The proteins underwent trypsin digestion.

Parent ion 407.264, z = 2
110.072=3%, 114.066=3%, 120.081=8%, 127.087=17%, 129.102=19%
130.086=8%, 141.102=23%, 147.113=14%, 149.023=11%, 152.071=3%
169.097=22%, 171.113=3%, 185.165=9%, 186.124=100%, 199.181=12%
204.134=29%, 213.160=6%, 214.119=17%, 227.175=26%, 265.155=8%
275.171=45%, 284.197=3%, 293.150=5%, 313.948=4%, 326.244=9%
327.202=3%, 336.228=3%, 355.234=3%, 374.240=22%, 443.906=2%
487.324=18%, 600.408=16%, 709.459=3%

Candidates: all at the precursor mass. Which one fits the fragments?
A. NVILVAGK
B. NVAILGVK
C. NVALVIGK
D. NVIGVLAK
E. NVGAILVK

A.

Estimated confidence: very high
Labelled peaks: {"129.102": "y1-H2O", "130.086": "y1-NH3", "147.113": "y1", "171.113": "internal VA", "185.165": "internal VI-CO", "186.124": "a2", "199.181": "internal IL-CO", "204.134": "y2", "213.160": "internal VI", "214.119": "b2", "227.175": "internal IL", "275.171": "y3", "284.197": "internal LVA", "326.244": "internal VIL", "327.202": "b3", "374.240": "y4", "487.324": "y5", "600.408": "y6"}